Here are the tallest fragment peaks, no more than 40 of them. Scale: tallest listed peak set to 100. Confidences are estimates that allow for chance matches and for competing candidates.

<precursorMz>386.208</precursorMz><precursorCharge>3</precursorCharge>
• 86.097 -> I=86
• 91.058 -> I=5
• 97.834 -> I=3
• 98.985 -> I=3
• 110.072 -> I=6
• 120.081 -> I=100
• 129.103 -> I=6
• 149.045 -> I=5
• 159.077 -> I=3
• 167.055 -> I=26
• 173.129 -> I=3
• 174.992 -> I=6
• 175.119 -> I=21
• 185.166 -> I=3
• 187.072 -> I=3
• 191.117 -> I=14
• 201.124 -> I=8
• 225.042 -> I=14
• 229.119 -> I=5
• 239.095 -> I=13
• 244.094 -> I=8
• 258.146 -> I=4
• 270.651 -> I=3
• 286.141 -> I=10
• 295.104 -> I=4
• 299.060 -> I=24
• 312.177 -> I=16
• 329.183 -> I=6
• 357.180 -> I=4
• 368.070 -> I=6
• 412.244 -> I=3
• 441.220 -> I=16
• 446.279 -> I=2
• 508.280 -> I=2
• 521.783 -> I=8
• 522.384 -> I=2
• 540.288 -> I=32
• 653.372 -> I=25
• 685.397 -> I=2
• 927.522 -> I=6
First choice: FADGLIVEHR, probability 0.99
Modifications: none; Backbone bonds with an ion: 6 of 9; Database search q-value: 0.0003
Labelled peaks: 120.081 is F immonium | 86.097 is L/I immonium | 540.288 is y4 | 653.372 is y5 | 175.119 is y1 | 441.220 is y3 | 312.177 is y2 | 191.117 is a2 | 286.141 is internal-DGL | 201.124 is internal-VE-CO | 244.094 is internal-ADG | 110.072 is H immonium | 229.119 is internal-VE | 270.651 is y4++ | 159.077 is internal-AD-CO | 187.072 is internal-AD | 412.244 is y7++

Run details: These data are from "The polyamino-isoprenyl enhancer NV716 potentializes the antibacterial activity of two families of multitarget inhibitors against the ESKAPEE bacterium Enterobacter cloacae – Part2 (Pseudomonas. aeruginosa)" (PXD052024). Organism: Pseudomonas aeruginosa BWHPSA046. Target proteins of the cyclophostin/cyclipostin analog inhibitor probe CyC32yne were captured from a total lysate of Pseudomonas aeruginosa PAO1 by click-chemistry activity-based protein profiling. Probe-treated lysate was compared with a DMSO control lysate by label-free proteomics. Sample details: strain: PAO1; material: total cell lysate; extract: streptavidin enrichment of desthiobiotin-clicked proteins. The protease here was trypsin. Run on Q Exactive Plus. Processing: isotope clusters collapsed and converted to charge 1; other peaks left as measured.